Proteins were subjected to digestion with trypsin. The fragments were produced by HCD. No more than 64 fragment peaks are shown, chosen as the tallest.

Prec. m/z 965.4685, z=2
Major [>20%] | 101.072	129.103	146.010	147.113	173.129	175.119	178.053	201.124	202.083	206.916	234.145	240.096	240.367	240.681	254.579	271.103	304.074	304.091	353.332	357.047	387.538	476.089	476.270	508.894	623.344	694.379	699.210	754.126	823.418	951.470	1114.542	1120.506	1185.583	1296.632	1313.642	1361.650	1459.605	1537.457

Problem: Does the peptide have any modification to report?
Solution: No, nothing to report.

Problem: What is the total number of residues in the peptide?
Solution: Residue count: 17.

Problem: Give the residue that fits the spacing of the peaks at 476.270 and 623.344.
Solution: The match is phenylalanine (F): gap 147.074, residue mass 147.068.

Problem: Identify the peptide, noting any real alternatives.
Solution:
1. TVSNSQQAYQEAFEISK - 99%

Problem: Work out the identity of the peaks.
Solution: 101.072 immonium Q, 129.103 y1-H2O, 147.113 y1, 173.129 a2, 201.124 b2, 202.083 int(SN), 234.145 y2, 476.270 y4, 623.344 y5, 694.379 y6, 823.418 y7, 1114.542 y9, 1185.583 y10, 1313.642 y11

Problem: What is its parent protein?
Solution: 14-3-3 protein beta/alpha (YWHAB, P31946), residues 143 to 159.